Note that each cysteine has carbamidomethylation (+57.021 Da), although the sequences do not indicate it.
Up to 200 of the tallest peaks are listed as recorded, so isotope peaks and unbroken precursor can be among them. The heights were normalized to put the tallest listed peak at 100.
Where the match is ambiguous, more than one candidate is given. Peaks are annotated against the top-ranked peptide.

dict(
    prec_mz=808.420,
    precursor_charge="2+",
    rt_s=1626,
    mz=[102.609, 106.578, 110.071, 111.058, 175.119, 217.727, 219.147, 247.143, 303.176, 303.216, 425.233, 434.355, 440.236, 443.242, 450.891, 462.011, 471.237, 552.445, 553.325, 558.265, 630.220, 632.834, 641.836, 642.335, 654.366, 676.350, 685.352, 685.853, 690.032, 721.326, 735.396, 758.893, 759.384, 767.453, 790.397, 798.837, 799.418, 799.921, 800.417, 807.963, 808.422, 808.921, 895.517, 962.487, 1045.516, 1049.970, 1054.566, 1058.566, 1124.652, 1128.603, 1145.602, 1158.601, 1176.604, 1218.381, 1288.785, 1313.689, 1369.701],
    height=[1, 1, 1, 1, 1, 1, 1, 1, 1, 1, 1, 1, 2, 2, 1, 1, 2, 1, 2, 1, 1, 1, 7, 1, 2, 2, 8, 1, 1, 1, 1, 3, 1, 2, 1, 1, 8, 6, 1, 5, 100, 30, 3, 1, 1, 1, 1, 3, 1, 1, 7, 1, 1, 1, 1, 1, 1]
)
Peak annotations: 110.071 imm(H), 175.119 y1, 219.147 a2, 247.143 b2, 303.176 y2, 440.236 y3, 443.242 a4, 471.237 b4, 553.325 y4, 558.265 b5, 632.834 y10-H2O²⁺, 641.836 y10²⁺, 642.335 y10²⁺ isotope, 654.366 y5, 676.350 y11-H2O²⁺, 685.352 y11²⁺, 685.853 y11²⁺ isotope, 721.326 b6, 758.893 y12²⁺, 767.453 y6, 799.418 precursor-H2O²⁺, 799.921 precursor-H2O²⁺ isotope, 800.417 precursor-H2O²⁺ 2nd isotope, 808.422 precursor²⁺, 808.921 precursor²⁺ isotope, 895.517 y7, 962.487 b8, 1045.516 b9-H2O, 1058.566 y8, 1145.602 y9, 1158.601 b10-H2O, 1176.604 b10, 1313.689 b11, 1369.701 y11
Rank 1: VFSHSYQLTLHQR
ID confidence: 99%
Modified residues: none
Share of listed intensity explained: 90%
Cleavages seen: 12 of 12
Stretches of unproven order: none

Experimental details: Spectra were acquired by HCD fragmentation. Sample: chemically synthesised peptides.